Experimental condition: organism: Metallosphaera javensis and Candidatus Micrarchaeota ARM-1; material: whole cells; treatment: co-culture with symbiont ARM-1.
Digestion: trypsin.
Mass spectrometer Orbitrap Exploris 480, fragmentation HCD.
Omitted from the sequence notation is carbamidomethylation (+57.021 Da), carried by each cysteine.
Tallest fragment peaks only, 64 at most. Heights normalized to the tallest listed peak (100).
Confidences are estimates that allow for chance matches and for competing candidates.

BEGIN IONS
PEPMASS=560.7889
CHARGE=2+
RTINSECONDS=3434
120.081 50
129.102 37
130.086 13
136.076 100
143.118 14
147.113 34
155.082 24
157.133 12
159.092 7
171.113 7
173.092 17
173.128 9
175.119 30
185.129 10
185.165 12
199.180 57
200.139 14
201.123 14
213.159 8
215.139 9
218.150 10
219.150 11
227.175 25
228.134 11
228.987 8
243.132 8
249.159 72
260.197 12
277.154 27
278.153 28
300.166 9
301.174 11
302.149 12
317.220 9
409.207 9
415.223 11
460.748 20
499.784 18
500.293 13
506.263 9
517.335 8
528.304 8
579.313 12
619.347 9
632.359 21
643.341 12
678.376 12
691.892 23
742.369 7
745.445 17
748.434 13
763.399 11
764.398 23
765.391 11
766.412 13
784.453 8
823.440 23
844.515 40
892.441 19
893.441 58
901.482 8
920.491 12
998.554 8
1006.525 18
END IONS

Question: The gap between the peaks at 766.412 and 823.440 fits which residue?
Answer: For a gap of 57.028, the match is glycine (G), with residue mass 57.021.

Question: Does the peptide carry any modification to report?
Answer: No, there is none to report.

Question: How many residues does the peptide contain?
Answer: Residues: 10.

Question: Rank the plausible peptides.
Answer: EAPGFLLDMK (99%)

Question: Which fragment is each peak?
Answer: F immonium 120.081, y1-H2O 129.102, y1 147.113, y2 278.153, y7 823.440, y8^2 460.748, a2 173.092, y1-NH3 130.086, y6 766.412, y8 920.491, y5-H2O^2 301.174, y5 619.347, y4 506.263

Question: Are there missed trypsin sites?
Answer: The peptide contains none.

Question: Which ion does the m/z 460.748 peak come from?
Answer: At m/z 460.748 the ion is y8^2, which denotes the last 8 residues (PGFLLDMK), charge 2+.